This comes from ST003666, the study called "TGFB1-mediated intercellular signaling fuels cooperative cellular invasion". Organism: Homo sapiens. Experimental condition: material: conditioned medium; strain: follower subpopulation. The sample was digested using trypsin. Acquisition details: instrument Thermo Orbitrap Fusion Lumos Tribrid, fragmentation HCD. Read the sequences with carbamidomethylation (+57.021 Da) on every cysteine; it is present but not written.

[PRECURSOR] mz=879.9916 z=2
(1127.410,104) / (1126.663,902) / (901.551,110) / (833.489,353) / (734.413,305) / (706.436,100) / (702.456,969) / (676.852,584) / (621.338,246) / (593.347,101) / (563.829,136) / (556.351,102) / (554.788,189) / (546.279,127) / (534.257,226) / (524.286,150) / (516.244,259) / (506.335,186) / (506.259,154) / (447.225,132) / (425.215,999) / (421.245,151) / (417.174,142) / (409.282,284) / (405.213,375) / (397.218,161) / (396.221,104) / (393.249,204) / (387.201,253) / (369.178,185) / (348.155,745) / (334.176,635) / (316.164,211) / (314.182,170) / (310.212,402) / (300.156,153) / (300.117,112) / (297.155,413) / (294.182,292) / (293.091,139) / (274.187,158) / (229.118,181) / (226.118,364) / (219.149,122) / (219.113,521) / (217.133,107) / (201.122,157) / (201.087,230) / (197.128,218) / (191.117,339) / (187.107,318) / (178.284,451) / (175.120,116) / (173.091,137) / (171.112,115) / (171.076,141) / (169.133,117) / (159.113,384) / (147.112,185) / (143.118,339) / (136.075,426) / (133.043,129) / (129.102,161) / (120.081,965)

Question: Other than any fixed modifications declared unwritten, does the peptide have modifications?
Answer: No modification to report.

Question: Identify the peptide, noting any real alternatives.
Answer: SVFAEVPQAQPVLVFK
Certainty: confident, 99%
Alternative assignments: none

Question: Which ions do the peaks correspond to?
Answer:
- 120.081: imm F
- 129.102: y1-H2O+
- 147.112: y1+
- 159.113: a2+
- 187.107: b2+
- 294.182: y2+
- 297.155: int. PQA
- 300.156: int. AEV
- 310.212: int. PVL
- 316.164: b3-H2O+
- 334.176: b3+
- 348.155: int. FAE
- 387.201: b4-H2O+
- 393.249: y3+
- 396.221: int. VPQA
- 405.213: b4+
- 409.282: int. PVLV
- 425.215: int. PQAQ
- 447.225: int. VFAE
- 506.259: a5+
- 506.335: y4+
- 516.244: b5-H2O+
- 534.257: b5+
- 556.351: int. PVLVF
- 563.829: y10++
- 621.338: int. PQAQPV
- 702.456: y6+
- 901.551: y8+
- 1126.663: y10+

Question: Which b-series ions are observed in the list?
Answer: b2, b3, b4 and b5.

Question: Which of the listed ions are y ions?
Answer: y1, y2, y3, y4, y6, y8 and y10.

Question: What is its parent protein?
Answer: Aspartate aminotransferase, cytoplasmic (GOT1, P17174), residues 5 to 20.

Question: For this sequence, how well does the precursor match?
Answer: Compared with the calculated m/z (879.9931), the error amounts to -1.7 ppm.